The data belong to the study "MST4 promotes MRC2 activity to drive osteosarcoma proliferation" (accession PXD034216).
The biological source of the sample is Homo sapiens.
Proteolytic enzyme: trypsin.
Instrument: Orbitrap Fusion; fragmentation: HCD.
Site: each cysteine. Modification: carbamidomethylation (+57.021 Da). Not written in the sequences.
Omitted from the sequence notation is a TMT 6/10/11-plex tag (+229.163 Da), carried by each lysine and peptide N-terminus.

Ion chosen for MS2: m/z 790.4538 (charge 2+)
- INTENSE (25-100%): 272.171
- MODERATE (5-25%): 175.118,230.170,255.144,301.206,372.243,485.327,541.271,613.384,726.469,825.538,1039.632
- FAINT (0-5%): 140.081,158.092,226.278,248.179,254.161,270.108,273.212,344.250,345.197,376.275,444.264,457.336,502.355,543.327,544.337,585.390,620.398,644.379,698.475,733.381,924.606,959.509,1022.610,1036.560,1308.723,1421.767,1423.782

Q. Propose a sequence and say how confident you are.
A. {"AALQLVVDPGDPR": "very strong, 99%"}

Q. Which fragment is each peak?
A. y1-NH3 (158.092), y1 (175.118), cleaved tag (230.170), y2-H2O (254.161), y2-NH3 (255.144), internal-DPG (270.108), y2 (272.171), a1 (273.212), b1 (301.206), a2 (344.250), b2 (372.243), a3 (457.336), b3 (485.327), y5 (541.271), a4 (585.390), b4 (613.384), a5 (698.475), b5 (726.469), b6 (825.538), b7 (924.606), b8-NH3 (1022.610), b8 (1039.632), b11 (1308.723)